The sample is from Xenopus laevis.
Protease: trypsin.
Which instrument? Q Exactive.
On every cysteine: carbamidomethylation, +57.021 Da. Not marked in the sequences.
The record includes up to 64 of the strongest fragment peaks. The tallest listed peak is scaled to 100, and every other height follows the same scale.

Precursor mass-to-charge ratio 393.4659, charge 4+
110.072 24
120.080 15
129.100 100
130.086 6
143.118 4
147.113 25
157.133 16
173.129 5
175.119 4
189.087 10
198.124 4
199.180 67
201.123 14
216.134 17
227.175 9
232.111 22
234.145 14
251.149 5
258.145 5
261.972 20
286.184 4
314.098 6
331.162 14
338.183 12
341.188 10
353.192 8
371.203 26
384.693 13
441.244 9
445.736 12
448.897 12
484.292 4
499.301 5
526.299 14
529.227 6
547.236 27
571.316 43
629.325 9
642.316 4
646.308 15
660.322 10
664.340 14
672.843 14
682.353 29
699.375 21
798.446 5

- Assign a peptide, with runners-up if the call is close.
  LISKDSEVQSLHSK
How sure: 0.99

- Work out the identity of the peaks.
  199.180 a2; 571.316 y5; 682.353 y6-NH3; 371.203 y3; 147.113 y1; 110.072 Imm-H; 699.375 y6; 216.134 y2-H2O; 201.123 int. IS; 331.162 int. SKD; 234.145 y2; 672.843 y12++; 338.183 int. SLH; 448.897 y12+++; 341.188 y6-H2O++; 227.175 b2; 629.325 y11++; 353.192 y3-H2O; 130.086 y1-NH3; 798.446 y7; 173.129 int. IS-CO; 251.149 int. LH; 484.292 y4

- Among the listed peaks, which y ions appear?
  y1, y2, y3, y4, y5, y6, y7, y11 and y12.

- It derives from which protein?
  Ribosome receptor lysine/proline rich domain-containing protein (XELAEV_18039843mg, A0A974C8H9), residues 530 to 543 (shared; other genes: 1).